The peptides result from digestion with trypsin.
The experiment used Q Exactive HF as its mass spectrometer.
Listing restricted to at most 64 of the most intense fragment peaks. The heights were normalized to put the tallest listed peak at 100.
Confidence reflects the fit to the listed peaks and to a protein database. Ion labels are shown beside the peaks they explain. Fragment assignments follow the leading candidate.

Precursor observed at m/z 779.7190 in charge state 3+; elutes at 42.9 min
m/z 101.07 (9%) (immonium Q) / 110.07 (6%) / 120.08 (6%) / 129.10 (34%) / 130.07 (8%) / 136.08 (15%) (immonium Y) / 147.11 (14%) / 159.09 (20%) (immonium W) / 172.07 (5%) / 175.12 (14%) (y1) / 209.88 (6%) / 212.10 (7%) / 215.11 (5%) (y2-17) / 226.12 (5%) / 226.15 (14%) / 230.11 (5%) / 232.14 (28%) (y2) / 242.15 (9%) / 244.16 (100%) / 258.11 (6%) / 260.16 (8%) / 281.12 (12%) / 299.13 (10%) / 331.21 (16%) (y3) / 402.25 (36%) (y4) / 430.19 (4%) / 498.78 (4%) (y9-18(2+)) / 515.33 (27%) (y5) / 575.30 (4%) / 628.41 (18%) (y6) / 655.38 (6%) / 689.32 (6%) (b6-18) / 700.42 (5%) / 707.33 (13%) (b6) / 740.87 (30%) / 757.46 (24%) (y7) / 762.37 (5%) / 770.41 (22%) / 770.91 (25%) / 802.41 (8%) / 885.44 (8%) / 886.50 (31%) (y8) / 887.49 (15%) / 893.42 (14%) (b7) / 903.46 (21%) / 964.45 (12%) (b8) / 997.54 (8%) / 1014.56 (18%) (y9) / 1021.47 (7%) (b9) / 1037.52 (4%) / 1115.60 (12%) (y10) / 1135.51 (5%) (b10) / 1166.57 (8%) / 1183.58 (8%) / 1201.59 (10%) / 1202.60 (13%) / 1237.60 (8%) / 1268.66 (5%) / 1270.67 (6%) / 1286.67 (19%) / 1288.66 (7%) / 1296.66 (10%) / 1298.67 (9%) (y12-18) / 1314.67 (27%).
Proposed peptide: KAQESYWAGNSTQEELLAVGR, probability 99%
Calculated mass: 2336.1397 Da; Mass error: -1.9 ppm; Intensity explained: 39%; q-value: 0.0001; Residues the ladder does not order: K1-Y6